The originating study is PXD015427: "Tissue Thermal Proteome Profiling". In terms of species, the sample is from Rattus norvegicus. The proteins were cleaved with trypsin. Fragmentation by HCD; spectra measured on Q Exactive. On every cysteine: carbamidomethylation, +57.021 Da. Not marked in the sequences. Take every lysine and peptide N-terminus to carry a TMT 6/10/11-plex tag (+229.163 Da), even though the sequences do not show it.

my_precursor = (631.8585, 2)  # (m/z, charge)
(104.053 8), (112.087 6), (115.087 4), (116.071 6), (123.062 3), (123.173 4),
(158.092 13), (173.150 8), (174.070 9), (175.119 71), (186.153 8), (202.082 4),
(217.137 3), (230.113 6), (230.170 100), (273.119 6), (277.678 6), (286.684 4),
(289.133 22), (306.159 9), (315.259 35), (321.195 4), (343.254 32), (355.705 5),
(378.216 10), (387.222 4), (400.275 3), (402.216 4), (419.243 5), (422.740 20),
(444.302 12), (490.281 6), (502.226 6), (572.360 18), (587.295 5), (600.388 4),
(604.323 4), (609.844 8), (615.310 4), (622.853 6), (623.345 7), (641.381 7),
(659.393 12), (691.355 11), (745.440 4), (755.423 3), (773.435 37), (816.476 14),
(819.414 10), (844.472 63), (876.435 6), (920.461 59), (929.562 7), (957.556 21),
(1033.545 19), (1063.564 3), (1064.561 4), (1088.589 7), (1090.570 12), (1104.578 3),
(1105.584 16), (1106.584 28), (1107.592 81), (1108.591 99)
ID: ITQSNAIMR, 99%
Mods: only the fixed ones; Formula: C50[13C]4H96N15[15N]O16S; Calculated mass: 1261.7015 Da; Error: +0.7 ppm; Matched intensity: 62%; Bonds covered: 8 of 8; Residues whose order the peaks leave open: none
Peak assignments:
| m/z | ion |
|---|---|
| 104.053 | imm. M |
| 112.087 | imm. R-NH3 |
| 158.092 | y1-NH3 |
| 175.119 | y1 |
| 202.082 | internal SN |
| 230.113 | internal TQ |
| 230.170 | whole tag |
| 273.119 | internal SNA |
| 289.133 | y2-NH3 |
| 306.159 | y2 |
| 315.259 | a1 |
| 343.254 | b1 |
| 402.216 | y3-NH3 |
| 419.243 | y3 |
| 444.302 | b2 |
| 490.281 | y4 |
| 572.360 | b3 |
| 587.295 | y5-NH3 |
| 604.323 | y5 |
| 622.853 | p-H2O 2+ |
| 623.345 | p-NH3 2+ |
| 641.381 | b4-H2O |
| 659.393 | b4 |
| 691.355 | y6 |
| 745.440 | a5 |
| 755.423 | b5-H2O |
| 773.435 | b5 |
| 816.476 | a6 |
| 819.414 | y7 |
| 844.472 | b6 |
| 920.461 | y8 |
| 929.562 | a7 |
| 957.556 | b7 |
| 1088.589 | b8 |